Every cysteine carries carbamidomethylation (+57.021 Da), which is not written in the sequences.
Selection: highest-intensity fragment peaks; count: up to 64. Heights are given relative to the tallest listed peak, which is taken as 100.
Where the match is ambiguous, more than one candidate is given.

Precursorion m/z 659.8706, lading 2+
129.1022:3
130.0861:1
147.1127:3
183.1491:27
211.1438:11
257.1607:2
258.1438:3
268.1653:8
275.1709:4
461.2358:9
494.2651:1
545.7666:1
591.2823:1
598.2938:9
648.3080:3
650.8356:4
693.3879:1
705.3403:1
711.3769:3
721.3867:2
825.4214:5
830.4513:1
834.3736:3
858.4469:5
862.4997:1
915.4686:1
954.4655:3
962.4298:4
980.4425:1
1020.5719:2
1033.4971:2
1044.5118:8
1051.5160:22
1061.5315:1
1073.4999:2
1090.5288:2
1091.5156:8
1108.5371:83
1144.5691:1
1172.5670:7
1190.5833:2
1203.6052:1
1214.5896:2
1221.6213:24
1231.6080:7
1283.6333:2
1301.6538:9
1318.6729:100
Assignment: AVQSATTTLSALR
Probability correct: 0.45
Marked peaks:
129.1022:3 <?>
130.0861:1 <?>
147.1127:3 <?>
183.1491:27 <?>
211.1438:11 <?>
257.1607:2 <?>
258.1438:3 <?>
268.1653:8 <?>
275.1709:4 <?>
461.2358:9 <?>
494.2651:1 <?>
545.7666:1 <?>
591.2823:1 <?>
598.2938:9 <?>
648.3080:3 <?>
650.8356:4 <?>
693.3879:1 <?>
705.3403:1 <?>
711.3769:3 <?>
721.3867:2 <?>
825.4214:5 <?>
830.4513:1 <?>
834.3736:3 <?>
858.4469:5 <?>
862.4997:1 <y_8+>
915.4686:1 <?>
954.4655:3 <?>
962.4298:4 <?>
980.4425:1 <?>
1020.5719:2 <y_10+>
1033.4971:2 <?>
1044.5118:8 <?>
1051.5160:22 <?>
1061.5315:1 <?>
1073.4999:2 <?>
1090.5288:2 <?>
1091.5156:8 <?>
1108.5371:83 <?>
1144.5691:1 <?>
1172.5670:7 <?>
1190.5833:2 <?>
1203.6052:1 <?>
1214.5896:2 <?>
1221.6213:24 <?>
1231.6080:7 <?>
1283.6333:2 <?>
1301.6538:9 <?>
1318.6729:100 <?>

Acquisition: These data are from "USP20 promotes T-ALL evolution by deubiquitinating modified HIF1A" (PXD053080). The sample was prepared from Homo sapiens. Digestion: trypsin. Instrument for these spectra: Orbitrap Exploris 480. Fragment peaks have been charge-reduced to 1+ wherever their charge could be determined.